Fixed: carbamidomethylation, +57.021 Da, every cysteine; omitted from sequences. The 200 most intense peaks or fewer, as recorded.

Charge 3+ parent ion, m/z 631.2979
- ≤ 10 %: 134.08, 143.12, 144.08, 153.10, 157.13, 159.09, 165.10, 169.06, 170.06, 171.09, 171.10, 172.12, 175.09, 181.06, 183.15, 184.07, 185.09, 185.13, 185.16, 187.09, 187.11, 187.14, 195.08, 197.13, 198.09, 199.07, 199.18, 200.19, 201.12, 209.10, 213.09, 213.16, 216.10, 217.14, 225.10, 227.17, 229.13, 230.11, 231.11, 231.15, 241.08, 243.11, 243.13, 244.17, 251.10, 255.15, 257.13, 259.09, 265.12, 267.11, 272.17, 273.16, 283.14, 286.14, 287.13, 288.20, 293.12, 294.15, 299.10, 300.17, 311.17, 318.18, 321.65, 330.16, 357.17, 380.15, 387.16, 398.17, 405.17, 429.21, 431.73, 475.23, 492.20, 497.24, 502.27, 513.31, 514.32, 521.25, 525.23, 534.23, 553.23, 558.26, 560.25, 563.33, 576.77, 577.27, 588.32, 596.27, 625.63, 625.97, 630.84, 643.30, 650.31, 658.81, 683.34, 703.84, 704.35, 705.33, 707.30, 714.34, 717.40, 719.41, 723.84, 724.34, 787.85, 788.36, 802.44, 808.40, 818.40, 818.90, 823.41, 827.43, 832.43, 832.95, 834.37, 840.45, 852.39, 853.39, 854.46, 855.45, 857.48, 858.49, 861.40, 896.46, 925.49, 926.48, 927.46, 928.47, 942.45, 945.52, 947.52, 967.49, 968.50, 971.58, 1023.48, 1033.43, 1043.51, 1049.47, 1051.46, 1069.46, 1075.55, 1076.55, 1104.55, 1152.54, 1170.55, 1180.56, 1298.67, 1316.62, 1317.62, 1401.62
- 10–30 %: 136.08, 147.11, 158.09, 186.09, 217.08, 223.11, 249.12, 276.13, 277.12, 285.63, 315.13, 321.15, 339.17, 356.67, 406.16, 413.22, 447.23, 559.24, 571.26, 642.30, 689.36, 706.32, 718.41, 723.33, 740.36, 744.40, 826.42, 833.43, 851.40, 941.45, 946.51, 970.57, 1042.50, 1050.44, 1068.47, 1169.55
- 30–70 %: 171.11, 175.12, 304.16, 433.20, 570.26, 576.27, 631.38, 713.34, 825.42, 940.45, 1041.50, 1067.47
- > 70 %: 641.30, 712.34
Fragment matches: y1 (175.12); y2 (304.16); y3 (433.20); y4 (570.26); y4^2 (285.63); y5 (641.30); y5^2 (321.15); y6 (712.34); y6^2 (356.67); y7 (825.42); y7^2 (413.22); y8 (940.45); y9 (1041.50); y9^2 (521.25); y10 (1169.55); y11 (1316.62); y11^2 (658.81); y13^2 (787.85); y14^2 (861.40); b1 (171.11); b2 (318.18); b3 (447.23); b4 (576.27); b5 (723.33); b6 (851.40); b8 (1067.47); b9 (1180.56); y1-NH3 (158.09); y2-NH3 (287.13); y7-NH3 (808.40); y9-H2O (1023.48); b2-H2O (300.17); b3-H2O (429.21); b4-H2O (558.26); b4-NH3 (559.24); b5-H2O (705.33); b6-NH3 (834.37); b8-H2O (1049.47); b8-NH3 (1050.44); b8-H2O^2 (525.23); a1 (143.12); int(LA-CO) (157.13); int(LA) (185.13); int(TD-H2O) (199.07); int(AH) (209.10); int(TD) (217.08); int(QT) (230.11); int(EE-H2O) (241.08); int(FE-CO) (249.12); int(EE) (259.09); int(HE) (267.11); int(FQ) (276.13); int(FE) (277.12); int(TDL) (330.16); int(EFQ) (405.17); int(FEE) (406.16); int(FQTD) (492.20); int(FEEF) (553.23); b1+i (172.12); y4^2+i (286.14); y5^2+i (321.65); y6^2+i (357.17); b4-NH3+i (560.25); b4+i (577.27); y5+i (642.30); y5+2i (643.30); y6+i (713.34); y6+2i (714.34); b5+i (724.34); y13^2+i (788.36); y7+i (826.42); y7+2i (827.43); b6+i (852.39); y8+i (941.45); y8+2i (942.45); y9+i (1042.50); y9+2i (1043.51); b8+i (1068.47); y10+i (1170.55); y11+i (1317.62)
Interpretation: (ac)-KFEEFQTDLAAHEER
Probability: 90%
Modified residues: acetylation on the N-terminus
Mass error: -1.6 ppm
Explained intensity: 63%
Bond coverage: 14 of 14
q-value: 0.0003
Source protein: Spectrin alpha chain, non-erythrocytic 1 (Sptan1, P16546)
Organism: Mus musculus

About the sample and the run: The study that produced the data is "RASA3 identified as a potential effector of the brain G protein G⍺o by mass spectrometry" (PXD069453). Source organism: Mus musculus. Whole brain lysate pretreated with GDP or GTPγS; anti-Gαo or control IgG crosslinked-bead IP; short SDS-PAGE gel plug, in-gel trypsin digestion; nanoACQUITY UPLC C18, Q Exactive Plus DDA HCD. Sample conditions: material: whole brain lysate immunoprecipitate; treatment: anti-Gαo IP, GDP; dose: 100 µM nucleotide; extract: gel plug in-gel tryptic digest. Protein digestion was performed with trypsin. Analysis was carried out on Q Exactive Plus.